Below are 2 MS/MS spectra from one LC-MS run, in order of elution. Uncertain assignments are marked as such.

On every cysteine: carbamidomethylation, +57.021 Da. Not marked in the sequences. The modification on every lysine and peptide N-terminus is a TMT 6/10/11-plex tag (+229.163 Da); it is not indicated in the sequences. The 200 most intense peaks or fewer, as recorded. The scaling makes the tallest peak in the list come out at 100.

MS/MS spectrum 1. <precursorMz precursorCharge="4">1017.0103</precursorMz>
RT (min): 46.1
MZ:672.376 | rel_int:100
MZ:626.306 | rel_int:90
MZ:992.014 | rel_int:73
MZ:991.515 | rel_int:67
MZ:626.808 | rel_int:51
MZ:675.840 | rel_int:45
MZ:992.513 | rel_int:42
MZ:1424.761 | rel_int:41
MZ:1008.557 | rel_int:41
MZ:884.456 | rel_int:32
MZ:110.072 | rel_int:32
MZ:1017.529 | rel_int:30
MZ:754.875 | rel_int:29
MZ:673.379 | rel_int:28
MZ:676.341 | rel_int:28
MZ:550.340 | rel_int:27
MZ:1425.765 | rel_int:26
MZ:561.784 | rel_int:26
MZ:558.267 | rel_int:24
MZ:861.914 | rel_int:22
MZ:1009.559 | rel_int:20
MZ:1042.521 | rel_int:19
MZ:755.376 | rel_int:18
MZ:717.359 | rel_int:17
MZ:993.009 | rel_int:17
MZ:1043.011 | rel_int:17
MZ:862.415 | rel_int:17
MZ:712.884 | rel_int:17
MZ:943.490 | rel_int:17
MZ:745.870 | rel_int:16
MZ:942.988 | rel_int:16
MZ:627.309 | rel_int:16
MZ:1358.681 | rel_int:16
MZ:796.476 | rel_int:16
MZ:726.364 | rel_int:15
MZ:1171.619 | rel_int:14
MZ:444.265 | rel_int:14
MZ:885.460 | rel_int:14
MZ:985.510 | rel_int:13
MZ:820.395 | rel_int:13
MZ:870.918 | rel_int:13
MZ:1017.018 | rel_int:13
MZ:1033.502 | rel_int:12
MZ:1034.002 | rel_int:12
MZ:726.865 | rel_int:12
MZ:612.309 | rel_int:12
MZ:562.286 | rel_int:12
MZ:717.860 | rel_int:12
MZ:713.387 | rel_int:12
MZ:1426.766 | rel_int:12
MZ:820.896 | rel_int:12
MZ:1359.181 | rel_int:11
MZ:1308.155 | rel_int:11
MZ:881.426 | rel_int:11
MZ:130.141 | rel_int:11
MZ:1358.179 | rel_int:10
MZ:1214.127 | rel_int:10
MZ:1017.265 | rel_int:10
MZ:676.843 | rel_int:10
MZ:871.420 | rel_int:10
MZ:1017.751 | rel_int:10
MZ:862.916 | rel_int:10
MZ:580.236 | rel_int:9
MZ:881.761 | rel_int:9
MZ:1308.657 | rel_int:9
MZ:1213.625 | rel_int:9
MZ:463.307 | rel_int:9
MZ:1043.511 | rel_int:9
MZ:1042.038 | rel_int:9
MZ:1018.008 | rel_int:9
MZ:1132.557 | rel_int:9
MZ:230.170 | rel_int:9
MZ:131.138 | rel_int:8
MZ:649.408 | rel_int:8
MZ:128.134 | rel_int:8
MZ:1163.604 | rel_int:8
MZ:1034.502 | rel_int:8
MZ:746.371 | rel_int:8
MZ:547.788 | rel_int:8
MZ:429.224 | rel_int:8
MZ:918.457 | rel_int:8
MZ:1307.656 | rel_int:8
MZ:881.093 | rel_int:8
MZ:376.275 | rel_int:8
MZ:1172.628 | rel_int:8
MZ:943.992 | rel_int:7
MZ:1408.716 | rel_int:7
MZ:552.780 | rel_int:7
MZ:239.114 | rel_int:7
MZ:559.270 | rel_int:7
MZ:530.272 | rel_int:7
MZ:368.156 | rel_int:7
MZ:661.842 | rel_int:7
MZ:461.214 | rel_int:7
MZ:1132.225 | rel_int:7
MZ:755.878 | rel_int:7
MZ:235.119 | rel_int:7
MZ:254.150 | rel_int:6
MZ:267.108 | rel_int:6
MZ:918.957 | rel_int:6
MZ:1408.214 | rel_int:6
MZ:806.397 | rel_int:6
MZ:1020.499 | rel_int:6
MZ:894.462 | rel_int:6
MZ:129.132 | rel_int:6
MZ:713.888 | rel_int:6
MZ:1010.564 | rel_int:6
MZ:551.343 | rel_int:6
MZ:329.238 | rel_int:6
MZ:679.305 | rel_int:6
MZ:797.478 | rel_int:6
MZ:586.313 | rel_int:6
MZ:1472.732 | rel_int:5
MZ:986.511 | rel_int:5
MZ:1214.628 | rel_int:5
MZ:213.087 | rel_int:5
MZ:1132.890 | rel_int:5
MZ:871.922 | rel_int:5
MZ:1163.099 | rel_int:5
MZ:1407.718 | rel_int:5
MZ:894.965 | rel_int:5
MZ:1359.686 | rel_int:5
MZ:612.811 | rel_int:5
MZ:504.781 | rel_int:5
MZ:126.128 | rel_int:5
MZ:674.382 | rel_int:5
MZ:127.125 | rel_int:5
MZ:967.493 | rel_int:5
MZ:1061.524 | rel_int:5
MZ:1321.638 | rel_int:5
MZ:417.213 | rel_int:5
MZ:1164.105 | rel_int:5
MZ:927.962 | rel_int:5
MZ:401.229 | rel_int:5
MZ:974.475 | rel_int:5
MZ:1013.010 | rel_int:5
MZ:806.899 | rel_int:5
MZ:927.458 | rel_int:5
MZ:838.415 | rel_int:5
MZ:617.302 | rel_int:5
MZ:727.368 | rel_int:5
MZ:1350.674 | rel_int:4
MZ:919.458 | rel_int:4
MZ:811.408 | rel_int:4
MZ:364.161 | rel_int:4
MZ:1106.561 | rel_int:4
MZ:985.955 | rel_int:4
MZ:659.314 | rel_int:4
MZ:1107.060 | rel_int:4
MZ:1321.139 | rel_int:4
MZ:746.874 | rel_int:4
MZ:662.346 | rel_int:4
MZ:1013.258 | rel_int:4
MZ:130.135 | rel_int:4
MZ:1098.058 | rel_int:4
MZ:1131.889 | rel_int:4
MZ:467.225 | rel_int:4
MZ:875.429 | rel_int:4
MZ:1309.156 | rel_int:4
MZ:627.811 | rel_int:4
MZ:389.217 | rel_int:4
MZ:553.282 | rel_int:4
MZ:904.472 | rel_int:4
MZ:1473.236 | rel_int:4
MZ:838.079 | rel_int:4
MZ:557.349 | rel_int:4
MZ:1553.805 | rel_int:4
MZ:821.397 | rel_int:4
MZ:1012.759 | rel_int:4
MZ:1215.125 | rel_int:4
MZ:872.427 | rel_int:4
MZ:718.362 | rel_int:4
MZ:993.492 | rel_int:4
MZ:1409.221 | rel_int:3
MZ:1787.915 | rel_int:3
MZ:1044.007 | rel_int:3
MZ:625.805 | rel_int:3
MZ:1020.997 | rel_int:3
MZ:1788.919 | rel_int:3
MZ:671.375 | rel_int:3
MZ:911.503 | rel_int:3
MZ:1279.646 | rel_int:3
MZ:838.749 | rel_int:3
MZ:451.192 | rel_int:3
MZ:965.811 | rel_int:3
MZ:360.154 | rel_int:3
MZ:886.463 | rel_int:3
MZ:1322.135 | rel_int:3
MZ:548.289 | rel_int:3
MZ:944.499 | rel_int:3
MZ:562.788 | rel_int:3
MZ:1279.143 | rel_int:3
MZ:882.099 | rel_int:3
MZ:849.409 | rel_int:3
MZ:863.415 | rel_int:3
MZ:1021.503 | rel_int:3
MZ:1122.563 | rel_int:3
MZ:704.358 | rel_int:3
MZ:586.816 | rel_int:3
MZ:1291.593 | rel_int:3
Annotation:
376.275	y(1)
429.224	y(5)^2
717.359	y(10)^2
1171.619	b(9)
927.458	y(6)-17
230.170	intact tag
126.128	tag reporter
127.125	tag reporter
128.134	tag reporter
129.132	tag reporter
130.135	tag reporter
130.141	tag reporter
131.138	tag reporter
717.860	y(10)^2 M+1
718.362	y(10)^2 M+2
1172.628	b(9) M+1
Rank 1: LGSPDETELVAVVETDMCGVDAIQFLTSCTYGK isolated at M+1 (less likely) or NSGQTCVCTNRFYVQDGVYDEFVEKFSK (less likely)

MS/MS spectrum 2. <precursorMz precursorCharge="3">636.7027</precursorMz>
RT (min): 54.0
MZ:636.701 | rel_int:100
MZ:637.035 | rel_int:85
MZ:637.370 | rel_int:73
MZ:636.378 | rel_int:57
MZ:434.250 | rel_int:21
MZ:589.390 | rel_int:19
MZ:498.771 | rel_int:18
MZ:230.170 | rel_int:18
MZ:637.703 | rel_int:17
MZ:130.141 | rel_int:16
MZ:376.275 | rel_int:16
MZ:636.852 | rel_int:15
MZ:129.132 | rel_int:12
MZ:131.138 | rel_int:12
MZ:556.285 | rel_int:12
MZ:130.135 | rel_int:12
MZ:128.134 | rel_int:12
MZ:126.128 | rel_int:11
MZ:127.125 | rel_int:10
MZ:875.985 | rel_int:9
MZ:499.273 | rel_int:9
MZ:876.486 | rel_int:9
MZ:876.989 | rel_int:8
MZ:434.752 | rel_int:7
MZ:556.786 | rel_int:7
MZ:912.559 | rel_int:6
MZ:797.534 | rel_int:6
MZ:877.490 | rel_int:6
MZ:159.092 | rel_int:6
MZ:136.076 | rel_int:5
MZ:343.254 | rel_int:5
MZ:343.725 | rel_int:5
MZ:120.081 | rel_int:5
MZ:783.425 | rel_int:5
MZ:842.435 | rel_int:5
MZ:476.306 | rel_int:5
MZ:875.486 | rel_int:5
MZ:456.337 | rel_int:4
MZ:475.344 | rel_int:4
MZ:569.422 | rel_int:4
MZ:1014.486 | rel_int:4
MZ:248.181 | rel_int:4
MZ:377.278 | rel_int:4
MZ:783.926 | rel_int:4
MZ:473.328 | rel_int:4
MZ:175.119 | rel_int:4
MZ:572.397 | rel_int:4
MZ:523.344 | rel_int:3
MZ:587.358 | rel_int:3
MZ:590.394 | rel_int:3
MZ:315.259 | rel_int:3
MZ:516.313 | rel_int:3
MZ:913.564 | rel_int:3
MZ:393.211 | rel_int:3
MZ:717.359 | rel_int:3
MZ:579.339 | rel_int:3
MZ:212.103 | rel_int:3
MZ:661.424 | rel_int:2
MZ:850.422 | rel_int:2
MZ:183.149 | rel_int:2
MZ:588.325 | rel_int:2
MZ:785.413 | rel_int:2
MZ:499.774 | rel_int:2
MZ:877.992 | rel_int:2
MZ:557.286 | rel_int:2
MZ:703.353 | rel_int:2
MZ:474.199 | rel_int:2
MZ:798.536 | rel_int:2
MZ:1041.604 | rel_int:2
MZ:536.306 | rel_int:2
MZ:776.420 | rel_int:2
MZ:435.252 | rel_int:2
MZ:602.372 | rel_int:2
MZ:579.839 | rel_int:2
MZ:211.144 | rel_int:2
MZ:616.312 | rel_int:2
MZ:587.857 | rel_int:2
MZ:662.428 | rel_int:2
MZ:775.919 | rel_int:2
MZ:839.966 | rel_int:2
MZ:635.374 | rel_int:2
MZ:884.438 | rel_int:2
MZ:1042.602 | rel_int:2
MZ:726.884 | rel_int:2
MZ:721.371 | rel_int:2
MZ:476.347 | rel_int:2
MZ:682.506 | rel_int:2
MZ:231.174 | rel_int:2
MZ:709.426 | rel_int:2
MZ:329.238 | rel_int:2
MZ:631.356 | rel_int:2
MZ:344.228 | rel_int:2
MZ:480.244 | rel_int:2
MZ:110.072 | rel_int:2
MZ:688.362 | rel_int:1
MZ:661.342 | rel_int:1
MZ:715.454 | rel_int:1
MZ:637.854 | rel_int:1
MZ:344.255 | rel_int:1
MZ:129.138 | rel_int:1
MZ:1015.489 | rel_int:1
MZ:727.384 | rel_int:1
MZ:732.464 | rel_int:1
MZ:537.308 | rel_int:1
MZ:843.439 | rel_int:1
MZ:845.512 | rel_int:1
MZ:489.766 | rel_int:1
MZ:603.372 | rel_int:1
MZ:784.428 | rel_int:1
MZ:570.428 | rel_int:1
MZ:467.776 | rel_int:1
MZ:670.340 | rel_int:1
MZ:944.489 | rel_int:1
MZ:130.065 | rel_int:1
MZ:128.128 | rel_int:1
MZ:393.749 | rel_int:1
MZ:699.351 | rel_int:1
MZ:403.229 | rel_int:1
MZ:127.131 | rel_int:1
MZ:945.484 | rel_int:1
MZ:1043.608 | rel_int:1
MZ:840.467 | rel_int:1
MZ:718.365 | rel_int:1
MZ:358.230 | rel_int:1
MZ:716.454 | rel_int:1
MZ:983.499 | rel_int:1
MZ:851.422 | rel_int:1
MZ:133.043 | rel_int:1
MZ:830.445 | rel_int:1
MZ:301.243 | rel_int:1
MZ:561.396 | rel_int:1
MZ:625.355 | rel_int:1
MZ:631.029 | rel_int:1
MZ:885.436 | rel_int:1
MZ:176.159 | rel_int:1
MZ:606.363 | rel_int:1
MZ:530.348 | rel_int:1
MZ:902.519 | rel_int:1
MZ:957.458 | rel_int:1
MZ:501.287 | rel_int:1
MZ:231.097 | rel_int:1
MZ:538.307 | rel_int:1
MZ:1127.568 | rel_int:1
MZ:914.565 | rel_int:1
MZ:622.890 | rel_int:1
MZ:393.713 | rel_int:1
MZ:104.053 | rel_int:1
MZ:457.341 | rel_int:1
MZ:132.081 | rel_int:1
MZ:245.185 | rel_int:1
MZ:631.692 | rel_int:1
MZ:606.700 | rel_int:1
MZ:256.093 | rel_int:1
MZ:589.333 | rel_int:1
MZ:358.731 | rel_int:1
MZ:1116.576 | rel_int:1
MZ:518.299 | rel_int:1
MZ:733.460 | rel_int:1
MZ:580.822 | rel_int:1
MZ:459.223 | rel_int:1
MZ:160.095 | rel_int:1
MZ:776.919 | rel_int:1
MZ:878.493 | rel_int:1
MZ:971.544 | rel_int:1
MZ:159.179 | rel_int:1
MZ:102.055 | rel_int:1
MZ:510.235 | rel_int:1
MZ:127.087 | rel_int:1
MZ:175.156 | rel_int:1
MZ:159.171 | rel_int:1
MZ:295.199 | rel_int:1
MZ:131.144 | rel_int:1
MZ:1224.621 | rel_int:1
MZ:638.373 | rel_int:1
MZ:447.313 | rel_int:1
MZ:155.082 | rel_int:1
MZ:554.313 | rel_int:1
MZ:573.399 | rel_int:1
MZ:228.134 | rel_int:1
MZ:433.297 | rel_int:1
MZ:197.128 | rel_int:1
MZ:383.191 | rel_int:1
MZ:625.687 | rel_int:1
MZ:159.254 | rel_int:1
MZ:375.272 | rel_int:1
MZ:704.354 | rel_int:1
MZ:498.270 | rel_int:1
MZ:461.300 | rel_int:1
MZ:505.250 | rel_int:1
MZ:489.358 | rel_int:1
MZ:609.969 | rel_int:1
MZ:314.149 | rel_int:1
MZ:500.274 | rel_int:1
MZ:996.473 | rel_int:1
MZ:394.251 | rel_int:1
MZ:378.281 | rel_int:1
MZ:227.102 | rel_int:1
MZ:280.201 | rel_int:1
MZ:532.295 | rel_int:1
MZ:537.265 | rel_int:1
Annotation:
376.275	y(1)
536.306	y(2)
845.512	y(5)
498.771	y(6)^2
556.285	y(7)^2
670.340	y(9)^2
726.884	y(10)^2
783.425	y(11)^2
343.254	b(1)
456.337	b(2)
569.422	b(3)
682.506	b(4)
797.534	b(5)
912.559	b(6)
518.299	y(2)-18
489.766	y(6)-18^2
315.259	a(1)
631.029	p-17^3
636.701	p^3
133.043	imm. C(cam)
230.170	intact tag
126.128	tag reporter
127.125	tag reporter
127.131	tag reporter
128.128	tag reporter
128.134	tag reporter
129.132	tag reporter
129.138	tag reporter
130.135	tag reporter
130.141	tag reporter
131.138	tag reporter
131.144	tag reporter
231.174	intact tag M+1
344.255	b(1) M+1
377.278	y(1) M+1
378.281	y(1) M+2
457.341	b(2) M+1
499.273	y(6)^2 M+1
499.774	y(6)^2 M+2
500.274	y(6)^2 M+3
537.308	y(2) M+1
538.307	y(2) M+2
556.786	y(7)^2 M+1
557.286	y(7)^2 M+2
570.428	b(3) M+1
637.035	p^3 M+1
637.370	p^3 M+2
637.703	p^3 M+3
727.384	y(10)^2 M+1
783.926	y(11)^2 M+1
784.428	y(11)^2 M+2
798.536	b(5) M+1
913.564	b(6) M+1
914.565	b(6) M+2
Rank 1: ILILDDEPIVCK + a sodium ion in place of a proton (+21.982 Da) (site open) (highly likely)

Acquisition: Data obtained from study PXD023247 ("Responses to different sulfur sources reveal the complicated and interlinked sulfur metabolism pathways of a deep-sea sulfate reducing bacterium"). The sample material stems from Oceanidesulfovibrio marinus. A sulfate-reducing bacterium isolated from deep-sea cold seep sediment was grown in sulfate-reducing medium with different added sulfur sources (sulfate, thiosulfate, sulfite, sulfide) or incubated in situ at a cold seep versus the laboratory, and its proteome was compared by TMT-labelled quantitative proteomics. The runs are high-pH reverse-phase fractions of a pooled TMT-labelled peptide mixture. The sample: run type: fraction series; strain: CS1; material: cells. Digestion was done with trypsin. Spectra were acquired by HCD fragmentation; the instrument was Q Exactive Plus.